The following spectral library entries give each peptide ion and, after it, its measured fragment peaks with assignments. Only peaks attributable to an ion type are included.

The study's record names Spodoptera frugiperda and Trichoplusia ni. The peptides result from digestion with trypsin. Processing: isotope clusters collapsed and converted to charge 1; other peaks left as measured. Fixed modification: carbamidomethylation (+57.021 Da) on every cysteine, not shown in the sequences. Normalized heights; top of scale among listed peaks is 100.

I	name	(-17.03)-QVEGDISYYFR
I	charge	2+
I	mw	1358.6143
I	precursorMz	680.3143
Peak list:
(1131.504 2) <y9-H2O>
(1020.475 30) <y8>
(963.458 13) <y7>
(945.459 2) <y7-H2O>
(848.431 40) <y6>
(735.346 100) <y5>
(718.319 2) <y5-NH3>
(717.335 1) <y5-H2O>
(712.312 2) <b7>
(648.312 24) <y4>
(512.197 15) <b5>
(485.253 19) <y3>
(484.204 2) <a5>
(468.226 5) <y3-NH3>
(397.172 3) <b4>
(369.177 5) <a4>
(340.150 8) <b3>
(322.189 12) <y2>
(312.157 2) <a3>
(305.162 5) <y2-NH3>
(302.098 29) <internal EGD>
(284.088 19) <internal EGD-H2O>
(211.108 12) <b2>
(201.123 5) <internal IS>
(187.071 5) <internal EG>
(183.113 21) <a2>
(175.120 10) <y1>
(169.061 1) <internal EG-H2O>
(120.080 2) <imm. F>
END
Conf.: confident, 99%